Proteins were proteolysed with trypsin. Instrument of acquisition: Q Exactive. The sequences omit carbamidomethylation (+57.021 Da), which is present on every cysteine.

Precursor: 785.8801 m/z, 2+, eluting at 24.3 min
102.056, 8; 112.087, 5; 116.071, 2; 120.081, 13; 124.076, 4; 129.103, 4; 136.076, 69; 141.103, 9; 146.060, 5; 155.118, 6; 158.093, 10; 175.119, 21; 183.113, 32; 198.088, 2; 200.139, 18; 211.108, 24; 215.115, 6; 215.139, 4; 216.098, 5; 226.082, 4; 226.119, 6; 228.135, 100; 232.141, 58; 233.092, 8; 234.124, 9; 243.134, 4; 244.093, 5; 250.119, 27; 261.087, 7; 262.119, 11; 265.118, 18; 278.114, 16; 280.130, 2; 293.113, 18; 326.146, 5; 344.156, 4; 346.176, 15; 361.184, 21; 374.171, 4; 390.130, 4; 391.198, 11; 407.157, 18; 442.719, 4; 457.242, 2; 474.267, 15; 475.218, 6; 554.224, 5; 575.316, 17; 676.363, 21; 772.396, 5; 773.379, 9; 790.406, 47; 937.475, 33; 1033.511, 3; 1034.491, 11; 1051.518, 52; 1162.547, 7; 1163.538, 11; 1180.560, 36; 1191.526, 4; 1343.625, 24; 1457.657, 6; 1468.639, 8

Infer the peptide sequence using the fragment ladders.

Precursor m/z 785.8801, charge 2+, neutral mass 1569.746 Da.

y ladder, read from the C-terminal end, beginning with water plus a proton (19.018):
y1 175.119: +156.101 = R
y2 232.141: +57.022 = G
y3 361.184: +129.043 = E
y4 474.267: +113.083 = L/I
y5 575.316: +101.049 = T
y6 676.363: +101.047 = T
y7 790.406: +114.043 = N
y8 937.475: +147.069 = F
y9 1051.518: +114.043 = N
y10 1180.560: +129.042 = E
y11 1343.625: +163.065 = Y
y12 1457.657: +114.032 = N
From the end of the y ladder to the whole peptide (MH+): 113.10 = L/I

Take a proton (1.007) as the start and read the b series from the N-terminus:
b2 228.135: +227.128 = a gap that may be A + R, or L/I + N, or Q + V (this step gives no order)
b3 391.198: +163.063 = Y

Peptide match INYENFNTTLEGR; calc. mass 1569.742 Da. The ladders do not distinguish L from I.

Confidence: 99%
Annotation: 102.056 = immonium E, 112.087 = immonium R-NH3, 120.081 = immonium F, 136.076 = immonium Y, 158.093 = y1-NH3, 175.119 = y1, 198.088 = int(NT-H2O), 200.139 = a2, 211.108 = b2-NH3, 215.115 = y2-NH3, 215.139 = int(TL), 216.098 = int(NT), 226.082 = int(EN-H2O), 228.135 = b2, 232.141 = y2, 234.124 = int(NF-CO), 243.134 = int(LE), 244.093 = int(EN), 250.119 = int(NY-CO), 262.119 = int(NF), 265.118 = int(YE-CO), 278.114 = int(NY), 293.113 = int(YE), 344.156 = y3-NH3, 361.184 = y3, 374.171 = b3-NH3, 391.198 = b3, 407.157 = int(NYE), 457.242 = y4-NH3, 474.267 = y4, 554.224 = int(YENF), 575.316 = y5, 676.363 = y6, 772.396 = y7-H2O, 773.379 = y7-NH3, 790.406 = y7, 937.475 = y8, 1033.511 = y9-H2O, 1034.491 = y9-NH3, 1051.518 = y9, 1162.547 = y10-H2O, 1163.538 = y10-NH3, 1180.560 = y10, 1343.625 = y11, 1457.657 = y12